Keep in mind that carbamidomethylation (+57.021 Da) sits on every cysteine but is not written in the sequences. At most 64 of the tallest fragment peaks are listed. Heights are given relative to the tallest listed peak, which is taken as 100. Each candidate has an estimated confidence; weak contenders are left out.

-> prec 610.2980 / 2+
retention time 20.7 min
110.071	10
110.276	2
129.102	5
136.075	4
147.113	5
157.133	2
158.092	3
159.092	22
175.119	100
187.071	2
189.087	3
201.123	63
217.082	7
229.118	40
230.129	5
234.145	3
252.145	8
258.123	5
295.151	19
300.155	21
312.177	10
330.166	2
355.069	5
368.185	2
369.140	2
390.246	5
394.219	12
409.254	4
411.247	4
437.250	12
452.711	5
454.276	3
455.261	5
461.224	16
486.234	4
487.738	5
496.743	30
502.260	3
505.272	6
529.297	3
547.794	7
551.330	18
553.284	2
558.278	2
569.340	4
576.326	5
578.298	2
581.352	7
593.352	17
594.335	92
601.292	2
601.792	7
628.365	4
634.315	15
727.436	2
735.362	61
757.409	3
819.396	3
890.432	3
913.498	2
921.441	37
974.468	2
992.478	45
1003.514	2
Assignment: SELANARDESK
Reliability: 35%
Annotation: y1-H2O (129.102), y1 (147.113), a2 (189.087), b2 (217.082), y2 (234.145), b3 (330.166), y9^2 (502.260), parent-H2O^2 (601.292), y5 (634.315), y7 (819.396), y8 (890.432), y9 (1003.514)

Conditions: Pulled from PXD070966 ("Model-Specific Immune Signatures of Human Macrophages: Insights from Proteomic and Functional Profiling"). Species: Homo sapiens. Experimental condition: material: PBMC-derived macrophages; treatment: IFN-gamma; dose: 10 ng/mL; time: 48 h; medium: RPMI-1640 with 5% human serum and M-CSF. The proteins had been digested by trypsin. Instrument = Orbitrap Exploris 480; fragmentation = HCD.